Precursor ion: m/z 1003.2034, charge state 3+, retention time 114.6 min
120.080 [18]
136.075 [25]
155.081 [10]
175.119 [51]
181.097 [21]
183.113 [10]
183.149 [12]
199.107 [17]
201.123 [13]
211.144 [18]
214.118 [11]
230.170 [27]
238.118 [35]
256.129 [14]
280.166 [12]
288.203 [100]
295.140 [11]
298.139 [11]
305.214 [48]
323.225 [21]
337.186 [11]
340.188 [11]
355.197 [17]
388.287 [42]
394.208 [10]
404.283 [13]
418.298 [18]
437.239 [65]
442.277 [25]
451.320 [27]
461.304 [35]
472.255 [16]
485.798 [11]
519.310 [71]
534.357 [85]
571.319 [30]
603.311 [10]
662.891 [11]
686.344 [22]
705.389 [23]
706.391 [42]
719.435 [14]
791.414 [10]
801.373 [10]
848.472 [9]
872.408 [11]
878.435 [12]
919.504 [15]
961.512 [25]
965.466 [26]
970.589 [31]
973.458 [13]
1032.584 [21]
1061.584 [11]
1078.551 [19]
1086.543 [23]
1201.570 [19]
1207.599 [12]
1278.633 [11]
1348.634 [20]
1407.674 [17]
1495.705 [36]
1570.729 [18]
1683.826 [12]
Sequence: TK[TMTpro]PPLEPGTVLYEAELSQFAEDIR
Confidence: firm
Also possible: nothing close
Mods: a TMTpro tag on K2 | Calculated monoisotopic mass: 3006.5875 Da | Precursor mass error: +0.3 ppm | Backbone bonds with an ion: 13 of 23 | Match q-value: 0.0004 | From protein: Protein Niban 1 (Niban1, Q3UW53) | Taxon: Mus musculus | Neutral mass: 3006.588 Da | Residues the ladder does not order: T1-K2, P3-E6, P7-V10, Q18-F19, A20-D22
Peak annotations:
120.080 [18] Imm-F
136.075 [25] Imm-Y
155.081 [10] unknown
175.119 [51] y1
181.097 [21] unknown
183.113 [10] unknown
183.149 [12] unknown
199.107 [17] unknown
201.123 [13] unknown
211.144 [18] unknown
214.118 [11] unknown
230.170 [27] unknown
238.118 [35] internal PGT-H2O
256.129 [14] internal PGT
280.166 [12] unknown
288.203 [100] y2
295.140 [11] unknown
298.139 [11] unknown
305.214 [48] whole tag
323.225 [21] unknown
337.186 [11] unknown
340.188 [11] internal PLE
355.197 [17] internal PGTV
388.287 [42] unknown
394.208 [10] unknown
404.283 [13] unknown
418.298 [18] unknown
437.239 [65] internal PPLE
442.277 [25] unknown
451.320 [27] unknown
461.304 [35] unknown
472.255 [16] unknown
485.798 [11] b6^2
519.310 [71] unknown
534.357 [85] b2
571.319 [30] unknown
603.311 [10] y5
662.891 [11] b10^2
686.344 [22] unknown
705.389 [23] unknown
706.391 [42] unknown
719.435 [14] b11^2
791.414 [10] unknown
801.373 [10] unknown
848.472 [9] unknown
872.408 [11] unknown
878.435 [12] y7
919.504 [15] unknown
961.512 [25] unknown
965.466 [26] y8
970.589 [31] b6
973.458 [13] unknown
1032.584 [21] unknown
1061.584 [11] unknown
1078.551 [19] y9
1086.543 [23] unknown
1201.570 [19] unknown
1207.599 [12] y10
1278.633 [11] y11
1348.634 [20] unknown
1407.674 [17] y12
1495.705 [36] unknown
1570.729 [18] y13
1683.826 [12] y14

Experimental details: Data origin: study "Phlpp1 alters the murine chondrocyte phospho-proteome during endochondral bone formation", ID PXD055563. The specimen is from Mus musculus. Sample conditions: material: chondrocytes; extract: total protein (unenriched); fraction: 06. The digest was prepared with trypsin. The experiment used Orbitrap Fusion Lumos as its mass spectrometer.